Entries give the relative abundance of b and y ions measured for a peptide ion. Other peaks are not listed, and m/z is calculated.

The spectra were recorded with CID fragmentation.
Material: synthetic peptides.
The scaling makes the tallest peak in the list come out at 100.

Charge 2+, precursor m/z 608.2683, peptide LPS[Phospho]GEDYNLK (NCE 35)
211.144 8 b2
260.197 3 y2
374.240 3 y3
378.142 4 b3
503.200 22 y8^2
537.303 19 y4
551.726 100 y9^2
564.207 4 b5
652.330 9 y5
679.233 10 b6
781.373 2 y6
838.394 10 y7
956.340 3 b8
1005.392 8 y8
1069.424 2 b9
1102.445 1 y9

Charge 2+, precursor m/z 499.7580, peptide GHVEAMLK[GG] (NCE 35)
195.088 13 b2
261.156 85 y1
294.156 9 b3
353.184 1 y5^2
374.240 51 y2
423.199 9 b4
471.247 41 y7^2
494.236 4 b5
505.280 3 y3
576.317 10 y4
625.276 51 b6
705.360 10 y5
738.360 100 b7
804.428 17 y6

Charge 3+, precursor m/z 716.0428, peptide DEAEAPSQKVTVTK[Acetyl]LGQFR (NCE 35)
245.077 5 b2
316.114 5 b3
322.187 21 y2
395.732 3 y6^2
445.157 7 b4
446.256 10 y7^2
450.246 25 y3
478.720 1 b9^2
495.790 5 y8^2
507.267 93 y4
516.194 15 b5
528.254 4 b10^2
546.314 4 y9^2
578.778 9 b11^2
613.246 1 b6
620.352 70 y5
628.312 7 b12^2
659.896 2 y11^2
678.836 14 b13^2
700.278 2 b7
763.888 56 b14^2
767.441 5 y13^2
790.457 14 y6
815.967 74 y14^2
820.430 100 b15^2
828.337 3 b8
848.941 42 b16^2
851.486 30 y15^2
891.505 20 y7
912.971 59 b17^2
916.007 13 y16^2
951.526 17 y17^2
956.432 2 b9
986.505 35 b18^2
990.573 5 y8
1055.500 4 b10
1091.621 6 y9
1156.548 4 b11
1255.616 8 b12
1356.664 2 b13

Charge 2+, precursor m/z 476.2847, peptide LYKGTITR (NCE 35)
175.119 4 y1
276.167 3 y2
277.155 8 b2
338.211 76 y6^2
389.251 5 y3
405.250 5 b3
419.743 32 y7^2
462.271 5 b4
490.298 10 y4
547.320 100 y5
563.319 2 b5
675.415 57 y6
676.403 18 b6
777.451 2 b7
838.478 3 y7